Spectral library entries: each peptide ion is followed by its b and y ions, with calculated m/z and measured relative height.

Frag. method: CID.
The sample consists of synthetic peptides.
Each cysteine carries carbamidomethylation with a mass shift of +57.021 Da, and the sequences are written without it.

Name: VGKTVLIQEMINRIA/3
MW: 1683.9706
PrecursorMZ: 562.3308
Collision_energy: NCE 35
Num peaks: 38
157.097 1 b2
203.139 3 y2
237.145 1 y4^2
243.158 1 b5^2
285.192 2 b3
293.687 1 y5^2
356.242 3 b7^2
359.207 5 y6^2
359.240 5 y3
386.240 2 b4
420.271 10 b8^2
423.729 3 y7^2
473.283 22 y4
484.792 16 b9^2
485.308 16 b5
487.758 9 y8^2
544.300 15 y9^2
550.313 15 b10^2
586.367 17 y5
598.392 7 b6
600.842 2 y10^2
606.855 10 b11^2
650.376 1 y11^2
663.876 3 b12^2
700.900 1 y12^2
711.476 11 b7
717.408 9 y6
741.927 100 b13^2
764.948 6 y13^2
793.458 2 y14^2
798.469 32 b14^2
839.535 3 b8
846.450 8 y7
968.578 2 b9
974.509 1 y8
1087.593 1 y9
1099.618 1 b10
1326.745 1 b12

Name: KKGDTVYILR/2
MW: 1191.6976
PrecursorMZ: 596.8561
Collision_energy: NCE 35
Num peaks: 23
175.119 1 y1
257.197 3 b2
288.203 2 y2
314.219 1 b3
315.184 1 b6^2
332.213 1 y5^2
382.737 1 y6^2
401.287 2 y3
429.246 7 b4
440.250 1 y7^2
453.258 1 b8^2
530.293 1 b5
532.809 100 y9^2
564.350 19 y4
629.362 2 b6
663.419 4 y5
764.466 21 y6
792.425 1 b7
879.493 5 y7
905.509 2 b8
936.515 55 y8
1018.593 4 b9
1064.610 14 y9

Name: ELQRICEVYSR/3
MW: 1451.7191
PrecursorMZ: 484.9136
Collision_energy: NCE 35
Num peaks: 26
175.119 10 y1
213.111 4 y3^2
243.134 3 b2
262.151 34 y2
262.645 34 y4^2
264.150 1 b4^2
327.166 7 y5^2
371.193 4 b3
400.708 4 b6^2
407.182 15 y6^2
425.214 100 y3
463.724 24 y7^2
465.229 3 b7^2
514.763 7 b8^2
524.283 42 y4
527.294 1 b4
541.774 94 y8^2
605.803 38 y9^2
640.378 2 b5
653.325 76 y5
662.346 1 y10^2
800.408 2 b6
813.356 46 y6
926.440 2 y7
929.451 1 b7
1028.519 1 b8

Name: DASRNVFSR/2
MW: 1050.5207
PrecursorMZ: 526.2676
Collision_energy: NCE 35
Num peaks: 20
175.119 3 y1
187.071 1 b2
262.151 2 y2
274.103 1 b3
322.162 1 b6^2
389.720 1 y6^2
409.219 5 y3
430.204 2 b4
433.236 4 y7^2
439.212 1 b8^2
468.754 100 y8^2
508.288 7 y4
544.247 1 b5
622.331 7 y5
643.316 3 b6
778.432 1 y6
790.384 4 b7
865.464 1 y7
877.416 4 b8
936.501 1 y8

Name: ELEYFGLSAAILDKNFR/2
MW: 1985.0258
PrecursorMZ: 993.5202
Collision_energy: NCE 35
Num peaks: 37
322.187 4 y2
372.177 7 b3
436.230 14 y3
524.301 3 y9^2
535.240 3 b4
564.325 78 y4
567.817 5 y10^2
624.359 3 y11^2
652.870 17 y12^2
679.352 40 y5
682.308 5 b5
726.404 27 y13^2
739.330 7 b6
792.436 65 y6
807.936 34 y14^2
852.414 12 b7
872.457 29 y15^2
905.520 49 y7
906.464 24 b16^2
939.446 6 b8
976.557 99 y8
1010.483 3 b9
1047.595 54 y9
1081.520 14 b10
1134.627 100 y10
1194.604 9 b11
1247.711 21 y11
1304.732 74 y12
1307.688 6 b12
1422.715 5 b13
1451.801 29 y13
1550.810 1 b14
1614.864 5 y14
1664.853 1 b15
1743.906 3 y15
1811.921 3 b16
1856.990 1 y16

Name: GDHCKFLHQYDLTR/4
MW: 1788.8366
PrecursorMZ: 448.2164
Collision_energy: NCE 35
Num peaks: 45
138.587 1 y2^2
173.056 3 b2
175.119 4 y1
195.129 1 y3^2
235.576 1 b4^2
249.108 1 b6^3
252.642 1 y4^2
276.167 27 y2
286.802 1 b7^3
299.624 7 b5^2
310.115 5 b3
311.491 1 y7^3
332.489 6 b8^3
334.174 4 y5^2
349.186 1 y8^3
373.158 5 b6^2
375.175 1 b9^3
389.251 100 y3
429.700 27 b7^2
440.907 1 y10^3
466.733 8 y7^2
470.145 5 b4
494.250 11 y11^3
504.278 46 y4
505.566 15 b12^3
523.275 9 y8^2
539.249 1 b13^3
562.259 25 b9^2
578.279 2 y13^3
596.809 10 y9^2
598.240 8 b5
643.790 3 b10^2
660.857 1 y10^2
667.341 20 y5
701.304 17 b11^2
740.872 1 y11^2
745.309 1 b6
757.846 2 b12^2
795.400 3 y6
808.370 1 b13^2
809.401 1 y12^2
858.393 1 b7
932.458 1 y7
995.452 1 b8
1045.542 1 y8

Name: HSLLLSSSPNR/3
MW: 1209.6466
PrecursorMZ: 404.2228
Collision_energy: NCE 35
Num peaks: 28
113.053 1 b2^2
175.119 3 y1
193.611 5 y3^2
225.098 1 b2
226.137 1 b4^2
237.127 3 y4^2
280.643 7 y5^2
282.679 10 b5^2
289.162 3 y2
324.159 10 y6^2
326.195 20 b6^2
338.182 1 b3
369.711 5 b7^2
380.701 4 y7^2
386.215 100 y3
413.227 19 b8^2
437.243 1 y8^2
451.266 12 b4
473.247 16 y4
518.775 1 b10^2
537.301 1 y10^2
560.279 9 y5
564.350 20 b5
647.311 6 y6
651.382 9 b6
738.414 2 b7
760.395 1 y7
825.446 1 b8

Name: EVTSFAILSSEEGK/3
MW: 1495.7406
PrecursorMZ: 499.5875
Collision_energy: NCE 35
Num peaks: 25
147.113 1 y1
167.092 1 y3^2
204.134 3 y2
229.118 3 b2
275.129 1 y5^2
318.645 2 y6^2
330.166 1 b3
333.177 3 y3
375.187 8 y7^2
431.729 31 y8^2
462.219 5 y4
467.248 69 y9^2
540.782 68 y10^2
549.251 5 y5
564.266 2 b5
584.298 99 y11^2
634.822 100 y12^2
635.304 100 b6
636.284 21 y6
748.388 4 b7
749.368 12 y7
861.472 1 b8
862.452 2 y8
933.489 1 y9
948.504 1 b9